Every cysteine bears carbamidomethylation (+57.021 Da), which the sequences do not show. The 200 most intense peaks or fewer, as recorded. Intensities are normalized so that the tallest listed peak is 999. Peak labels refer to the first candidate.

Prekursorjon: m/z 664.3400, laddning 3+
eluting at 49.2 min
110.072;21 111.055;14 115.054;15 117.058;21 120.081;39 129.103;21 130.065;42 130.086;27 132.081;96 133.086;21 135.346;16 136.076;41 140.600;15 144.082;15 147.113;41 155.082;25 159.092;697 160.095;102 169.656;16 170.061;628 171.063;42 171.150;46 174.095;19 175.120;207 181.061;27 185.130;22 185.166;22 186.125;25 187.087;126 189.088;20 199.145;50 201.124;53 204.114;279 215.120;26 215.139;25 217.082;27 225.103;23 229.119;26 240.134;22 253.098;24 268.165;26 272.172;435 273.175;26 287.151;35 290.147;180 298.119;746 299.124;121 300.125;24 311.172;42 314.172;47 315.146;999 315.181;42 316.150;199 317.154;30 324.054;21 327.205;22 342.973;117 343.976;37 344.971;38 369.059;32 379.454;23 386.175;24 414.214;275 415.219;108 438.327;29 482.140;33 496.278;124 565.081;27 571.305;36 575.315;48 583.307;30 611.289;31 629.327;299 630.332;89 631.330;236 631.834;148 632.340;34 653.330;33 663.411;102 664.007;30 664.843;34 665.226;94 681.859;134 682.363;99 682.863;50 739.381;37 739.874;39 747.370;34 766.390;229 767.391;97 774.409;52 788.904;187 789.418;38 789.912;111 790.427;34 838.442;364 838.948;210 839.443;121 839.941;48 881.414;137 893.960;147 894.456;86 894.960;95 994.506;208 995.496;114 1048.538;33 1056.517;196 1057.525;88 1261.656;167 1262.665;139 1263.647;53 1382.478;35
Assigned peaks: imm. H = 110.072; int PG = 155.082; imm. W = 159.092; imm. W 13C = 160.095; int VV-CO = 171.150; y1 = 175.120; int DT-CO = 189.088; int VV = 199.145; int LD-CO = 201.124; int DT = 217.082; int LD = 229.119; int PGI = 268.165; a2 = 287.151; y2 = 290.147; b2-NH3 = 298.119; b2-NH3 13C = 299.124; b2-NH3 13C2 = 300.125; int VVD = 314.172; b2 = 315.146; int VDT = 316.150; int VDT 13C = 317.154; int QVV = 327.205; b3 = 414.214; int VVDT = 415.219; int PGILD = 496.278; b5-NH3 = 611.289; y5 = 629.327; y5 13C = 630.332; y11++ = 631.330; y11++ 13C = 631.834; y11++ 13C2 = 632.340; precursor+++ = 664.007; y12++ = 681.859; y12++ 13C = 682.363; y12++ 13C2 = 682.863; y6 = 766.390; y6 13C = 767.391; y14++ = 788.904; y15++ = 838.442; y15++ 13C = 838.948; y15++ 13C2 = 839.443; y15++ 13C3 = 839.941; y7 = 881.414; y16-NH3++ = 893.960; y16-NH3++ 13C = 894.456; y16-NH3++ 13C2 = 894.960; y8 = 994.506; y11 = 1261.656; y11 13C = 1262.665
Top hit: WQVVDTPGILDHPLEDR with an M+1 precursor
Estimated confidence: 90%
Modified residues: none
Chemical formula: C89H136N24O28
Intensity explained: 66%
Protein match: GTP-binding protein 4 (GTPBP4, Q9BZE4)
Taxon: Homo sapiens
Precursor neutral mass: 1989.998 Da (M+1 peak)
Order not fixed by the main ion series: W1-Q2, V4-D5, P7-I9, P13-E15

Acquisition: Sample organism: Homo sapiens. Digestion: trypsin. The fragmentation method was HCD.